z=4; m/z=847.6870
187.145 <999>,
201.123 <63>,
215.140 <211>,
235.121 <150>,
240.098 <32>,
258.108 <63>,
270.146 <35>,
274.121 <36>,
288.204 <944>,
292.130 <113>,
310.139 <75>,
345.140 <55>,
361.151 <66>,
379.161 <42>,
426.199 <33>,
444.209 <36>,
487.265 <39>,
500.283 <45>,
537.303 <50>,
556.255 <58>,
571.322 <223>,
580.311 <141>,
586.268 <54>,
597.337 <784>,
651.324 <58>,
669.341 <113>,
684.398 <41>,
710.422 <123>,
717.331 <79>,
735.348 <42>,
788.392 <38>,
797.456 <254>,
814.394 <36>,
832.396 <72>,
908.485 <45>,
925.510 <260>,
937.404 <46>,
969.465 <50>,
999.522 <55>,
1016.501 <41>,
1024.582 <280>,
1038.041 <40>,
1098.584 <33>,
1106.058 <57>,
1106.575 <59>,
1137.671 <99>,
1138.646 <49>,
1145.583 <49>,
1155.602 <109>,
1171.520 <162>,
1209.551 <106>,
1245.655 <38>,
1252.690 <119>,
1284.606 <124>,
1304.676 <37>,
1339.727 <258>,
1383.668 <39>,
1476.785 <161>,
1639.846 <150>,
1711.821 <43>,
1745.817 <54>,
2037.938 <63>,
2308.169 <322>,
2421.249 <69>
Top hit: TLSGFSSTSVLPHTGYIYHSDIVQSLPPDLR
How sure: confident
Molecular formula: C153H235N39O48 | Matched intensity: 73% | Bonds covered: 16 of 30 | Protein match: U4/U6 small nuclear ribonucleoprotein Prp31 (PRPF31, Q8WWY3) | Protein's organism: Homo sapiens | Neutral mass: 3386.719 Da
Matched peaks:
187.145 → a2
288.204 → y2
597.337 → y5
2308.169 → y20
1024.582 → y9
925.510 → y8
1339.727 → y12
797.456 → y7
215.140 → b2
1476.785 → y13
235.121 → internal PH
1639.846 → y14
580.311 → y5-NH3
710.422 → y6
1252.690 → y11
292.130 → internal SGF
669.341 → internal PHTGYI
1137.671 → y10
310.139 → internal PPD
2421.249 → y21
201.123 → internal LS
556.255 → internal PHTGY
1106.058 → y19 2+
1145.583 → y20-H2O 2+
500.283 → y4
908.485 → y8-NH3
379.161 → internal SGFS
274.121 → internal SGF-H2O

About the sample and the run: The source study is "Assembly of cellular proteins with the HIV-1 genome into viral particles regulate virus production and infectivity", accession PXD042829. The analysed material came from Homo sapiens. Conditions of this sample: strain: SupT1; material: whole-cell lysate; dataset: whole-cell proteome. Digestion enzyme: trypsin. Which instrument? Q Exactive. The software merged each recognised isotope cluster into one peak at charge 1.